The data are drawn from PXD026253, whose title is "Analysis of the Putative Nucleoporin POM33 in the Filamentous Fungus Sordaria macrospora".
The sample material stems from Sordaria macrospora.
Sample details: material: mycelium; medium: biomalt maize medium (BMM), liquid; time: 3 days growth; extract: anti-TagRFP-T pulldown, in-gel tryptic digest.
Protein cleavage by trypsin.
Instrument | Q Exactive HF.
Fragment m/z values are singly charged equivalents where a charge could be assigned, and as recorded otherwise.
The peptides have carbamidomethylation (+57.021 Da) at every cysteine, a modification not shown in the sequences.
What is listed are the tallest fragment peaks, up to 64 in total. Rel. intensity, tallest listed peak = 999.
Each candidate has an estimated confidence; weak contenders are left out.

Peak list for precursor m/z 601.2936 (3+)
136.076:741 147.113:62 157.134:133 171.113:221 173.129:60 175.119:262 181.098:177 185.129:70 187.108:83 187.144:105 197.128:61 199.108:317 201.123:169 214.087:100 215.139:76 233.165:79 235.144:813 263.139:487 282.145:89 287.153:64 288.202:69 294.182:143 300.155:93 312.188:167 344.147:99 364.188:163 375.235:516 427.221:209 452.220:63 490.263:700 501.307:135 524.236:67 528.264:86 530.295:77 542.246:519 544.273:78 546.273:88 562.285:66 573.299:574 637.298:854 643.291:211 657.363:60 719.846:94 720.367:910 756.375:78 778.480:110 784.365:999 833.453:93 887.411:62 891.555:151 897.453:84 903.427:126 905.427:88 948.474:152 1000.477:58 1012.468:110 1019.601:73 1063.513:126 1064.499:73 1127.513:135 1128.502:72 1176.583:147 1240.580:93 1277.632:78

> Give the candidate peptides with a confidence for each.
YVTPTLDDLFM[Oxidation]DSIR (0.99)

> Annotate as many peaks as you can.
136.076,immonium Y
171.113,int(TP-CO)
173.129,int(VT-CO)
175.119,y1+
181.098,int(TP-H2O)
187.144,int(TL-CO)
197.128,int(TL-H2O)
199.108,int(TP)
201.123,int(VT)
215.139,int(TL)
235.144,a2+
263.139,b2+
282.145,int(TPT-H2O)
288.202,y2+
300.155,int(TPT)
344.147,int(LDD)
364.188,b3+
375.235,y3+
427.221,int(PTLD)
490.263,y4+
542.246,int(PTLDD)
544.273,b5-H2O+
562.285,b5+
573.299,y5-CH4SO+
637.298,y5+
657.363,b6-H2O+
719.846,y12++
720.367,y6-CH4SO+
784.365,y6+
833.453,y7-CH4SO+
887.411,b8-H2O+
897.453,y7+
905.427,b8+
948.474,y8-CH4SO+
1012.468,y8+
1063.513,y9-CH4SO+
1127.513,y9+
1176.583,y10-CH4SO+
1240.580,y10+
1277.632,y11-CH4SO+

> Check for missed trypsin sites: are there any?
It has none.